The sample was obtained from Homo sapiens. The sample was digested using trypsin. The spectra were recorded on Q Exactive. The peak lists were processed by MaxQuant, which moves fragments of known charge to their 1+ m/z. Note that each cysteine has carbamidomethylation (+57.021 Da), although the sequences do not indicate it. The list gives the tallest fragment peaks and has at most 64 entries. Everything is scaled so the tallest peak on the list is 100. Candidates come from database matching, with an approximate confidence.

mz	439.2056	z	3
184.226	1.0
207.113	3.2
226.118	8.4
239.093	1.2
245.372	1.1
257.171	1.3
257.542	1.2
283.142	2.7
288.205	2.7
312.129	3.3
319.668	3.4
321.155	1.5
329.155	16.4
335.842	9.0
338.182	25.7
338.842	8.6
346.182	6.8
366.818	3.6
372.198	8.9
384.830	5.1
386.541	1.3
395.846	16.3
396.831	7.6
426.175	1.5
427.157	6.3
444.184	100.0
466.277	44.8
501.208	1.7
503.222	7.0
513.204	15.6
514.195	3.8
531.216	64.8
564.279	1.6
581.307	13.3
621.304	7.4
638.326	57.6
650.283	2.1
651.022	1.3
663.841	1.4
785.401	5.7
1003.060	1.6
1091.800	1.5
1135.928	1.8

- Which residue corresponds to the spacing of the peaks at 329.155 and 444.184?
  They sit 115.029 apart, and that matches aspartate (D) (residue mass 115.027).

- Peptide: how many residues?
  The peptide is 11 residues long.

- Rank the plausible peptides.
  RGDDSFGDKYR (firm, 99%)

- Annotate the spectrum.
  312.129 b3-NH3+
319.668 y5++
321.155 y2-NH3+
329.155 b3+
338.182 y2+
426.175 b4-H2O+
427.157 b4-NH3+
444.184 b4+
466.277 y3+
503.222 a5+
513.204 b5-H2O+
514.195 b5-NH3+
531.216 b5+
564.279 y4-NH3+
581.307 y4+
621.304 y5-NH3+
638.326 y5+
785.401 y6+

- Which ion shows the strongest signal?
  The ion b4+ gives the peak at m/z 444.184; it corresponds to the first 4 residues (RGDD), charge 1+.

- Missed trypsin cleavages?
  2 skipped, after R1 and K9.